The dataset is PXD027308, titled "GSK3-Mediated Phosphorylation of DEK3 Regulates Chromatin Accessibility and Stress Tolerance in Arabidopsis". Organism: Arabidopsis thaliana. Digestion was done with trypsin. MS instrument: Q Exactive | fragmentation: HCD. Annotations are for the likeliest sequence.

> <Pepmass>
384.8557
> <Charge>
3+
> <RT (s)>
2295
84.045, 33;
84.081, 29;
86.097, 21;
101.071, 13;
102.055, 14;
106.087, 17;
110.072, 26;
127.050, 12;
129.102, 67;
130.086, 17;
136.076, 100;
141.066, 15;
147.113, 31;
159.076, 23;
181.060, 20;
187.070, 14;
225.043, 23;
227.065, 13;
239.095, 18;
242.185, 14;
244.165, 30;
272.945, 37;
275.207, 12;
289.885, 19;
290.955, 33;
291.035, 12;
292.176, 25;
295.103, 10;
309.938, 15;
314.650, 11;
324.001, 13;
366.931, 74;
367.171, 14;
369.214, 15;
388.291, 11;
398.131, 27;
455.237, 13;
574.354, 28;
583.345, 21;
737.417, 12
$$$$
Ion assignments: y1 at 147.113 | y2 at 275.207 | y3 at 388.291 | y5 at 574.354 | y6 at 737.417 | y6^2 at 369.214 | y8^2 at 455.237 | y1-H2O at 129.102 | y1-NH3 at 130.086 | b2-NH3 at 227.065 | b4-H2O at 398.131 | a1 at 101.071 | imm. E-H2O at 84.045 | imm. K-NH3 at 84.081 | imm. L/I at 86.097 | imm. E at 102.055 | imm. Y at 136.076
Possible peptides:
1) QDGDYGELKK - 0.99
Modified residues: none
Elemental formula: C49H77N13O19
Calculated mass: 1151.5459 Da
Precursor error: -0.5 ppm
Explained intensity: 48%
Cleavages seen: 6 of 9
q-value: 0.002
Order taken from the database: Q1-D2, G3-D4, G6-E7